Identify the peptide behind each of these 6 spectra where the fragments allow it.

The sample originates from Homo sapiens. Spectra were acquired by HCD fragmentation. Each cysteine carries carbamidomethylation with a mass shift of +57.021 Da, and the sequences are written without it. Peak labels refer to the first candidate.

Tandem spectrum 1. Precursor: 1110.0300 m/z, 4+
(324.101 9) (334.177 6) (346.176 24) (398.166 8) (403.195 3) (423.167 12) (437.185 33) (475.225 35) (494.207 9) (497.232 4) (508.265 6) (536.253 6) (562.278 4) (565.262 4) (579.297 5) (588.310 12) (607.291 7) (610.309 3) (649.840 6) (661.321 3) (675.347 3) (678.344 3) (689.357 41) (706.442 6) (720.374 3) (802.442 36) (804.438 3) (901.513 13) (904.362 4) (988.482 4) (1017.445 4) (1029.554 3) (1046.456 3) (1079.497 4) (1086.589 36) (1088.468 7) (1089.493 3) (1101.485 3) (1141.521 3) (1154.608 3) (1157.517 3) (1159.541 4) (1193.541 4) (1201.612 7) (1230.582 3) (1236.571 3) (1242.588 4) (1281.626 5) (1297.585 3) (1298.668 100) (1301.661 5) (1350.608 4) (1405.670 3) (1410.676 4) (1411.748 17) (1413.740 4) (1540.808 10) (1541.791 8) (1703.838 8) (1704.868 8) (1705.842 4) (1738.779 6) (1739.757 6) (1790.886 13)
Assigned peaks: y4 475.225 | y5 +I 588.310 | y6 +T 689.357 | y7 +I 802.442 | y8 +V 901.513 | y9 +Q 1029.554 | y10 +G 1086.589 | y11 +D 1201.612 | y12 +P 1298.668 | y12++ 649.840 | y13 +L 1411.748 | y14 +E 1540.808 | y15 +Y 1703.838 | y16 +S 1790.886 | b29+++ 1079.497 | y12-NH3 1281.626 | internal CY 324.101 | internal YVA 334.177 | internal PDGQ 398.166 | internal CYV 423.167 | internal LCY 437.185 | internal CYVA 494.207 | internal PDGQV 497.232 | internal LCYV 536.253
Interpretation: KLCYVALDFEN(+0.98)EMATAASSSSLEKSYELPDGQVITIGNER (0.65); KLCYVALDFENEMATAASSSSLEKSYELPDGQVITIGNER picked at isotope +1 (0.25)
Deamidation and a 13C precursor both add about 1 Da.

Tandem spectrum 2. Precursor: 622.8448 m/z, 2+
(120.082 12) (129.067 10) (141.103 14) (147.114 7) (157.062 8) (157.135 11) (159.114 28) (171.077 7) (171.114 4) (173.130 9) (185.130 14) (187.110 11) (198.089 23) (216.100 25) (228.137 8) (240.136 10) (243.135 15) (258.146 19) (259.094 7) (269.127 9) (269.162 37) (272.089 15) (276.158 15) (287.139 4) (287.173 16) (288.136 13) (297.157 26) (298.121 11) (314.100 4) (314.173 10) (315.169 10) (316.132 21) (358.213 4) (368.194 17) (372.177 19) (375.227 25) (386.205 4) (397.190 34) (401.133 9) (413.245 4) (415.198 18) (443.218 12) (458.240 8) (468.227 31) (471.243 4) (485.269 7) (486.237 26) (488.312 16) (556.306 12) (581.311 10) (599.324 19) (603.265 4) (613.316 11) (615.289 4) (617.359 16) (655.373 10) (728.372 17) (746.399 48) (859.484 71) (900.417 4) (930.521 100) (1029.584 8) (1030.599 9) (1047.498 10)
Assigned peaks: y1 +K 147.114 | y2 +E 276.158 | y3 +V 375.227 | y4 +L 488.312 | y5 +E 617.359 | y6 +E 746.399 | y7 +L 859.484 | y8 +A 930.521 | y9 +V 1029.584 | b2 +AG 129.067 | b3 +S 216.100 | b4 +V 315.169 | b5 +A 386.205 | y2-H2O 258.146 | b3-H2O 198.089 | b4-H2O 297.157 | b5-H2O 368.194 | a4 287.173 | a5 358.213 | internal AL-CO 157.135 | internal SV-CO 159.114 | internal VA 171.114 | internal AL 185.130 | internal SV 187.110 | internal LE 243.135 | internal EE 259.094 | internal ALE 314.173 | internal LEE 372.177 | internal VALE 413.245 | internal ALEE 443.218
Interpretation: AGSVALEELVEK (0.99)
Modified residues: none
Mass error: +7.3 ppm
Protein's organism: Homo sapiens

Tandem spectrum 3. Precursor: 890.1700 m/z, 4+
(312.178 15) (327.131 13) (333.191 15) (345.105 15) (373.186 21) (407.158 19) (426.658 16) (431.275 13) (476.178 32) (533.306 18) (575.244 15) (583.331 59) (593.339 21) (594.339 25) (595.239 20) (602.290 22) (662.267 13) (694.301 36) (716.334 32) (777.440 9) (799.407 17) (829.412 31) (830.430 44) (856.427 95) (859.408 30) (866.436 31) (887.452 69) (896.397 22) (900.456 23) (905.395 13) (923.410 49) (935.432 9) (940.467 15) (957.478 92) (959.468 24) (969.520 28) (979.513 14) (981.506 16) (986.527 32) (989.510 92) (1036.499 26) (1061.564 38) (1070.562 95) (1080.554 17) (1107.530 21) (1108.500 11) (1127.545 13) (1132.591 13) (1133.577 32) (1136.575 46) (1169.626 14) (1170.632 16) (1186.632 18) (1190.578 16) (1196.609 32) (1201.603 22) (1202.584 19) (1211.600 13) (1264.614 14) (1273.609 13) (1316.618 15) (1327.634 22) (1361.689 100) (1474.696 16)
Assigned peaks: y2 +HR 312.178 | y5 +SAL 583.331 | y7 +TD 799.407 | y8 +G 856.427 | y9 +I 969.520 | y10 +T 1070.562 | y11 +M 1201.603 | y12 +D 1316.618 | y14 +GT 1474.696
Interpretation: KSSYLN(+0.98)IVGLVGSIDNDFCGTDMTIGTDSALHR (0.35); KSSYLNIVGLVGSIDN(+0.98)DFCGTDMTIGTDSALHR (0.35); KSSYLNIVGLVGSIDNDFCGTDMTIGTDSALHR picked at isotope +1 (0.20)
Protein's organism: Homo sapiens

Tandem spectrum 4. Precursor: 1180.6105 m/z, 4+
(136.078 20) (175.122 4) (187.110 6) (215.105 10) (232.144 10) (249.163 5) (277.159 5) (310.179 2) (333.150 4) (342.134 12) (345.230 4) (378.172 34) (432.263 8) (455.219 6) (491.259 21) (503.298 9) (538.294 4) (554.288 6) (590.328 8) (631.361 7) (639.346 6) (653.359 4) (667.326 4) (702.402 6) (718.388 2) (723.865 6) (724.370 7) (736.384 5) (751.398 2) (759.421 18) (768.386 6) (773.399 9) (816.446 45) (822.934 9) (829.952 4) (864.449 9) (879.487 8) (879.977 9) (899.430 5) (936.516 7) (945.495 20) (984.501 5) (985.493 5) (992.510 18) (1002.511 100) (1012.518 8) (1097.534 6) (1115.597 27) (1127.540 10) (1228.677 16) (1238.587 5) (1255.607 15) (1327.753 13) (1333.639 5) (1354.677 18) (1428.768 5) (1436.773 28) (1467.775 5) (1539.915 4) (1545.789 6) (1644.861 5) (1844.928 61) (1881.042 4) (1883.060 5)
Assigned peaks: y2 +YK 310.179 | y4 +DL 538.294 | y5 +T 639.346 | y6 +E 768.386 | y7 +M 899.430 | y8 +L 1012.518 | y9 +D 1127.540 | y10 +Q 1255.607 | y11 +V 1354.677 | y12 +I 1467.775 | y15 +DVY 1844.928 | y10-NH3 1238.587 | internal DVY 378.172 | internal DVYI 491.259 | Imm-Y 136.078
Interpretation: LRFRHENIIGINDIIRAPTIEQM(+15.99)KDVYIVQDLMETDLYK (0.90)
Modified residues: oxidation on M23
Mass error: -9.2 ppm
Protein's organism: Homo sapiens

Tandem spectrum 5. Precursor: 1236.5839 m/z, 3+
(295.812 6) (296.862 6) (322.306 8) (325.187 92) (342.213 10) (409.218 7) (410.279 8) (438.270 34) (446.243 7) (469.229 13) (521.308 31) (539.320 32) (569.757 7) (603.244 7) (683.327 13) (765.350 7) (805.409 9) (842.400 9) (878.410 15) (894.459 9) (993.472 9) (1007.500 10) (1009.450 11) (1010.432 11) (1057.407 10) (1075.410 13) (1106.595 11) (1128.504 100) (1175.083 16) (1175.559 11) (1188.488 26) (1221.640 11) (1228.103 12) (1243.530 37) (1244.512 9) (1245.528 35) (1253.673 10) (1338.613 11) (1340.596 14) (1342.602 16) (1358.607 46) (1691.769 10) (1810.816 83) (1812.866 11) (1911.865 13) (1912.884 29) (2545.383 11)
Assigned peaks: y10 1128.504 | y11 +D 1243.530 | y12 +V 1342.602 | y16 1810.816 | y17 +T 1911.865 | y21++ 1175.083 | b9 1075.410 | b10 +L 1188.488 | b11 +G 1245.528 | b12 +I 1358.607 | b9-H2O 1057.407 | b12-H2O 1340.596 | internal PQV 325.187 | internal IPQV 438.270 | internal PEEI 469.229 | internal PQVIT 539.320 | internal PEEIVD 683.327 | y17 iso1 1912.884
Interpretation: EAMQQADDWLGIPQVITPEEIVDPNVDEHSVMT picked at isotope +1 (0.90)
Modified residues: none
Protein's organism: Homo sapiens

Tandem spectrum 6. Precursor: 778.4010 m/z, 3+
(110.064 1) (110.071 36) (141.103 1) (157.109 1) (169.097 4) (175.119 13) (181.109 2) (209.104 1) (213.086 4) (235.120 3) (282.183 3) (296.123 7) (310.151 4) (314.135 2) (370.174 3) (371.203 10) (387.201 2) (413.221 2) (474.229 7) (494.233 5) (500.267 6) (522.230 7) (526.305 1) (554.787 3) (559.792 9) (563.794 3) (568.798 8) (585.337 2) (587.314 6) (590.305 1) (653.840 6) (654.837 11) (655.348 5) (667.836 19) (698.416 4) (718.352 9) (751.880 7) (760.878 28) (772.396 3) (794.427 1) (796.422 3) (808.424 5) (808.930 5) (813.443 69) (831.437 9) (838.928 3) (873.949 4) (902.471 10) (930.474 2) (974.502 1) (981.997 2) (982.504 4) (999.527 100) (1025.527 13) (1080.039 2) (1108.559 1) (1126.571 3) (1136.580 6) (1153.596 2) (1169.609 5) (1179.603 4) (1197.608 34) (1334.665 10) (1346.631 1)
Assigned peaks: y1 +R 175.119 | y3 +PD 387.201 | y4 +S 474.229 | y5 +L 587.314 | y6 +M 718.352 | y7 +L 831.437 | y8 +A 902.471 | y9 +P 999.527 | y9++ 500.267 | y10 +H 1136.580 | y10++ 568.798 | y12++ +TA 654.837 | y14++ +PD 760.878 | y18++ 981.997 | b3 +RVD 371.203 | b5 +LT 585.337 | b6 +L 698.416 | b7 +D 813.443 | b9 +PD 1025.527 | b10 +T 1126.571 | b10++ 563.794 | b11 +A 1197.608 | b12 +H 1334.665 | b12++ 667.836 | b14++ +PA 751.880 | b15++ +L 808.424 | b16++ +M 873.949 | b20++ 1080.039 | y1-H2O 157.109 | y3-NH3 370.174 | y9-NH3 982.504 | y10-H2O++ 559.792 | b7-NH3 796.422 | b10-H2O 1108.559 | b10-H2O++ 554.787 | b11-H2O 1179.603 | b11-H2O++ 590.305 | a11 1169.609 | parent-H2O+++ 772.396 | internal PA-CO 141.103 | internal PA 169.097 | internal AH-CO 181.109 | internal AH 209.104 | internal DP 213.086 | internal HP 235.120 | internal PAL 282.183 | internal PDT-H2O 296.123 | internal TAH 310.151 | internal PDT 314.135 | internal PALM 413.221 | internal PDTAH 522.230 | internal PALML 526.305 | Imm-H 110.071 | b15++ iso1 808.930
Interpretation: RVDLTLDPDTAHPALMLSPDR (0.99)
Modified residues: none
Mass error: -1.4 ppm
Protein's organism: Homo sapiens